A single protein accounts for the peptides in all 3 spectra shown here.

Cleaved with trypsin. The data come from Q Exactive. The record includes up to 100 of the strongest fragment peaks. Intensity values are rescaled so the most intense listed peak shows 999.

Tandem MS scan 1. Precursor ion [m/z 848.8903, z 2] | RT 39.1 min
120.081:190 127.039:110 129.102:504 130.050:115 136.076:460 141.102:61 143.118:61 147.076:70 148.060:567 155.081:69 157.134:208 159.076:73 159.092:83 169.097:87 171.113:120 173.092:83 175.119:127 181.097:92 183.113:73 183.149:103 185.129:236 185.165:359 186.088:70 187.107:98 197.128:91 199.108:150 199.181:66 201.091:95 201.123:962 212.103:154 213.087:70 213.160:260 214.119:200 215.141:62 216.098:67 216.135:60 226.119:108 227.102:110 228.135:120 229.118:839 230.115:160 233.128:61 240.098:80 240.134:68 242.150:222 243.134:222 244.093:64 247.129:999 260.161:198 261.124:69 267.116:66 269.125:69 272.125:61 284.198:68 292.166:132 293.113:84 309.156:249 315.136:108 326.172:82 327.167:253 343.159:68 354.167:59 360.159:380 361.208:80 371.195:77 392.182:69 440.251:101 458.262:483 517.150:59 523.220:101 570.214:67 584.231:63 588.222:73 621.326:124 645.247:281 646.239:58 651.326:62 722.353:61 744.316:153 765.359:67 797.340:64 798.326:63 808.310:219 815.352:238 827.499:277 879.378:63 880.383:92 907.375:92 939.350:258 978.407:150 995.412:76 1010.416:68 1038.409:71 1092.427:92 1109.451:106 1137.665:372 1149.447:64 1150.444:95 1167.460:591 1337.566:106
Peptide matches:
- DIMYKNDDDGVAIVE | confident
Assigned peaks: 148.060 y1, 247.129 y2, 229.118 b2, 360.159 b3, 523.220 b4, 765.359 b6, 880.383 b7, 995.412 b8, 1167.460 b10, 584.231 b10++, 1337.566 b12, 130.050 y1-H2O, 1092.427 b9-H2O, 1149.447 b10-H2O, 1150.444 b10-NH3, 201.123 a2, 228.135 int GVA, 272.125 int DGV, 284.198 int VAI, 343.159 int DGVA, 136.076 Imm-Y

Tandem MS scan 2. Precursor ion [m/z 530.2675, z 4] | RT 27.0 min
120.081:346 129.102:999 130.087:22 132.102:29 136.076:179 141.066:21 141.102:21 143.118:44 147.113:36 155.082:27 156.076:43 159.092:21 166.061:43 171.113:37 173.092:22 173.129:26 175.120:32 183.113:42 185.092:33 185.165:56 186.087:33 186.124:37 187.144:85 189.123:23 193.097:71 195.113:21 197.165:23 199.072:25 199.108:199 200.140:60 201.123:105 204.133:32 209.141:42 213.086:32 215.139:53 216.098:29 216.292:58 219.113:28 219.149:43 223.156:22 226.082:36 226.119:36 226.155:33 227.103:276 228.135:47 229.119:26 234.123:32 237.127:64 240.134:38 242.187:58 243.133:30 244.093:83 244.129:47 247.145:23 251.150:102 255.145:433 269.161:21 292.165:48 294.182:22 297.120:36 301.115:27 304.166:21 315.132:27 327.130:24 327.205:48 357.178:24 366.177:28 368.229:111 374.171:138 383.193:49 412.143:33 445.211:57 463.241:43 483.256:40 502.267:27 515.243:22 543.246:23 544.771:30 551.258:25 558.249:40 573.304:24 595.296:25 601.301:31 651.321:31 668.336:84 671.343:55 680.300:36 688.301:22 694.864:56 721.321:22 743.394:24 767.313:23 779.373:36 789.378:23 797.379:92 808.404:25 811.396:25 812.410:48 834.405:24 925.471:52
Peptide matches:
- IKPEFANETYKEGQDIHV | confident
Assigned peaks: 255.145 y2, 368.229 y3, 483.256 y4, 668.336 y6, 797.379 y7, 925.471 y8, 463.241 y8++, 544.771 y9++, 595.296 y10++, 242.187 b2, 779.373 y7-H2O, 297.120 int ANE-H2O, 301.115 int GQD, 315.132 int ANE, 357.178 int QDI, 366.177 int DIH, 374.171 int PEF, 445.211 int PEFA, 502.267 int KPEF, 120.081 Imm-F, 136.076 Imm-Y

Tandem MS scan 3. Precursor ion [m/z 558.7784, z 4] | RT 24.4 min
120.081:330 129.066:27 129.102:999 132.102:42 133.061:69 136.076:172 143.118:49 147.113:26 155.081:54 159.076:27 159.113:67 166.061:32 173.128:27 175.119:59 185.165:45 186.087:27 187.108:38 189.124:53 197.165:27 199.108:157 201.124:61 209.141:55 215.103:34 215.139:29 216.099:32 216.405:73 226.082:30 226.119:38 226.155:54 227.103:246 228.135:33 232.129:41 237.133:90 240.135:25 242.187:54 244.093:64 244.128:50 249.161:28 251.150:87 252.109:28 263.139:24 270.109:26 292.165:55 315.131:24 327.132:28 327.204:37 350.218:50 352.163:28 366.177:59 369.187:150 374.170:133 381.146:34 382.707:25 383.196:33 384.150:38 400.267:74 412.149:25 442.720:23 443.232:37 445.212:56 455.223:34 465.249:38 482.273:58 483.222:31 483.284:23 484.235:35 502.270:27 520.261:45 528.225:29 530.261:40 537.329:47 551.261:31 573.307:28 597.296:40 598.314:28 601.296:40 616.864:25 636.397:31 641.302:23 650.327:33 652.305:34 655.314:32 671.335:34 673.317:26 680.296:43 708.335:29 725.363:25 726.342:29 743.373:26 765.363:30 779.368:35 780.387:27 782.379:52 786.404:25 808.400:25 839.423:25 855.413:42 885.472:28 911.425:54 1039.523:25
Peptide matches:
- IKPEFANETYKEGQDIHVN | confident
Assigned peaks: 133.061 y1, 232.129 y2, 369.187 y3, 482.273 y4, 597.296 y5, 725.363 y6, 782.379 y7, 911.425 y8, 1039.523 y9, 520.261 y9++, 242.187 b2, 215.103 y2-NH3, 352.163 y3-NH3, 465.249 y4-NH3, 708.335 y6-NH3, 765.363 y7-NH3, 598.314 b5-NH3, 315.131 int ANE, 350.218 int IHV, 366.177 int DIH, 374.170 int PEF, 120.081 Imm-F, 136.076 Imm-Y

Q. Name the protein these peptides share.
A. 6-phosphogluconate dehydrogenase, decarboxylating (AA0117_g11404, A0A177D5X7, Alternaria alternata).

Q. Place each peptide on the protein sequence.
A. DIMYKNDDDGVAIVE (241-255), IKPEFANETYKEGQDIHV (459-476), IKPEFANETYKEGQDIHVN (459-477).

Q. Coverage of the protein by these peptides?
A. They cover 7% of the protein, 34 of its 492 residues.